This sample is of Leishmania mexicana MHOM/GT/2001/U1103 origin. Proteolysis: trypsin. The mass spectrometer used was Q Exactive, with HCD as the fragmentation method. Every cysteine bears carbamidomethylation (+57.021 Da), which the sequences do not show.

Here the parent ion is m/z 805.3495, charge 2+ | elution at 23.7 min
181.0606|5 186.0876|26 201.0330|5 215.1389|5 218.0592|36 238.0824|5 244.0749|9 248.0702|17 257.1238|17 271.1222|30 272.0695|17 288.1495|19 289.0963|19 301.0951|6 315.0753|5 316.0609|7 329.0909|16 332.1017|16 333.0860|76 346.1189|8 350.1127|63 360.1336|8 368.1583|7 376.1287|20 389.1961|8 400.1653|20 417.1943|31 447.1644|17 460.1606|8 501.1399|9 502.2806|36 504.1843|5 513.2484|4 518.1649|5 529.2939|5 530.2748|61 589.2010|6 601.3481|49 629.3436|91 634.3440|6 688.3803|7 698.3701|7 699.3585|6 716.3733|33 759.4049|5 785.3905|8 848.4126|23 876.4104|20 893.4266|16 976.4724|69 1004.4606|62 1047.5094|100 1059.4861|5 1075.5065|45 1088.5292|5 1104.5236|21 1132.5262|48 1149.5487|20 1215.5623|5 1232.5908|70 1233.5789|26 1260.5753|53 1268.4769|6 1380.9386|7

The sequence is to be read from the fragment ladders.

Precursor m/z = 805.3495, charge = 2+, neutral mass = 1608.684 Da.

b series, read from the N-terminus, starting from a proton (1.007):
b2 288.1495: +287.1422 = maybe M + R, or T + W; order not shown
b3 417.1943: +129.0448 = E
b4 530.2748: +113.0805 = L/I
b5 629.3436: +99.0688 = V
b6 716.3733: +87.0297 = S
b7 876.4104: +160.0371 = C(+57.02)
b8 1004.4606: +128.0502 = Q
b9 1075.5065: +71.0459 = A
b10 1132.5262: +57.0197 = G
b11 1260.5753: +128.0491 = Q
Gap from the last b ion to MH+ - H2O: 331.11 = an open gap

Combined: [287.1422 Da]ELVSCQAGQ[331.11 Da]. These steps give only the mass of each gap. I and L are not distinguished.

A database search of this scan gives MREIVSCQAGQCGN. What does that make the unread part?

The gap of 287.1422 is MR, calculated 287.142.
The gap of 331.11 is C[+57.0215]GN, calculated 331.095.
Whole peptide: calculated 1608.681 Da, measured 1608.684.

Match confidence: confident
Ions assigned: int(GQ) 186.0876, int(CG) 218.0592, int(SC) 248.0702, int(QAG) 257.1238, b2-NH3 271.1222, b2 288.1495, int(CQ) 289.0963, y3-H2O 332.1017, y3-NH3 333.0860, int(GQC) 346.1189, y3 350.1127, int(CQA) 360.1336, int(SCQ) 376.1287, a3 389.1961, b3-NH3 400.1653, b3 417.1943, int(SCQA) 447.1644, y4-H2O 460.1606, a4 502.2806, b4-NH3 513.2484, y5-NH3 518.1649, b4 530.2748, y6-NH3 589.2010, a5 601.3481, b5 629.3436, a6 688.3803, b6-H2O 698.3701, b6-NH3 699.3585, b6 716.3733, a7 848.4126, b7 876.4104, a8 976.4724, b8 1004.4606, a9 1047.5094, b9 1075.5065, a10 1104.5236, b10 1132.5262, a11 1232.5908, b11 1260.5753